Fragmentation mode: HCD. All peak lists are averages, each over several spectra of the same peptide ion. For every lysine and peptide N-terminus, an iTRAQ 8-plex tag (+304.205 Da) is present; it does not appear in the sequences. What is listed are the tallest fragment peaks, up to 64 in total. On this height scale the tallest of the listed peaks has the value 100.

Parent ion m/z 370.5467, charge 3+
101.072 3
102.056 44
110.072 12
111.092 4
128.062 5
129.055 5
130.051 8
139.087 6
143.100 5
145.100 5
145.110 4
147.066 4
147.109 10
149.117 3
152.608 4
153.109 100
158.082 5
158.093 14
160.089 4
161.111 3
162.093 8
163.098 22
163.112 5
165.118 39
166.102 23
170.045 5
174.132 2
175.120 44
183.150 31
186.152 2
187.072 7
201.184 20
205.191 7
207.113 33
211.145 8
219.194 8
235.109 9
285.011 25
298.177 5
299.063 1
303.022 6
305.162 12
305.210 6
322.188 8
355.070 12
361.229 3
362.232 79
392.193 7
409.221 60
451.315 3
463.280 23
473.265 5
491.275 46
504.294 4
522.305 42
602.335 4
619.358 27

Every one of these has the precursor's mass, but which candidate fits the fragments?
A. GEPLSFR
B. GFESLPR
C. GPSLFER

It is A, GEPLSFR.

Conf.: secure
Identified fragments:
ion	m/z
imm(E)	102.056
y1-NH3	158.093
y1	175.120
internal-PL-CO	183.150
internal-SF-CO	207.113
internal-PL	211.145
internal-SF	235.109
internal-PLS	298.177
y2-NH3	305.162
cleaved tag	305.210
y2	322.188
b1	362.232
y3-NH3	392.193
y3	409.221
a2	463.280
b2-H2O	473.265
b2	491.275
y4-H2O	504.294
y4	522.305
y5-NH3	602.335
y5	619.358